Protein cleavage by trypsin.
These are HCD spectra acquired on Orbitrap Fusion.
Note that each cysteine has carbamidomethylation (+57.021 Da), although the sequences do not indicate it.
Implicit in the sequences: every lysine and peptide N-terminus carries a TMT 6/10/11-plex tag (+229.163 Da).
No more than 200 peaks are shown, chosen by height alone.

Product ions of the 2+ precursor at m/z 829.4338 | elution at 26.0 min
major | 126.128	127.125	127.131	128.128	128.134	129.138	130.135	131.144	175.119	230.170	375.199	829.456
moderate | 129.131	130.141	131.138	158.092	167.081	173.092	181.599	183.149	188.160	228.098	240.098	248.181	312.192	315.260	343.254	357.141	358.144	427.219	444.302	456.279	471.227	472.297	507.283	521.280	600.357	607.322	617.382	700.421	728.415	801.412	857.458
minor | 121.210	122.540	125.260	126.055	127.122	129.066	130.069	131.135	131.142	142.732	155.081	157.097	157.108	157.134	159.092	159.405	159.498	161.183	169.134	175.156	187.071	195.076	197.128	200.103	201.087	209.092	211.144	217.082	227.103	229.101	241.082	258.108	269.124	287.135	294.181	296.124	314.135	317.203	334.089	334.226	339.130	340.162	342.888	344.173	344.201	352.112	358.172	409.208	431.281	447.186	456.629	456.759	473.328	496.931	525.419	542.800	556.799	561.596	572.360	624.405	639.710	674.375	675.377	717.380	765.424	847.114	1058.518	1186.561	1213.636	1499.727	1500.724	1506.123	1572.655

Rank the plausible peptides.
LEQQEPLTDAER 0.99

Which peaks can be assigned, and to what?
126.128 [tag reporter], 127.122 [tag reporter], 127.125 [tag reporter], 127.131 [tag reporter], 128.128 [tag reporter], 128.134 [tag reporter], 129.131 [tag reporter], 129.138 [tag reporter], 130.135 [tag reporter], 130.141 [tag reporter], 131.135 [tag reporter], 131.138 [tag reporter], 131.142 [tag reporter], 131.144 [tag reporter], 157.108 [y1-H2O], 158.092 [y1-NH3], 175.119 [y1], 230.170 [intact tag], 287.135 [y2-NH3], 294.181 [int(PLT-H2O)], 312.192 [int(PLT)], 315.260 [a1], 343.254 [b1], 344.173 [y6-NH3^2], 358.172 [y3-NH3], 375.199 [y3], 427.219 [int(PLTD)], 444.302 [a2], 472.297 [b2], 572.360 [a3], 600.357 [b3], 700.421 [a4], 728.415 [b4], 801.412 [y7], 857.458 [b5], 1058.518 [y9], 1186.561 [y10]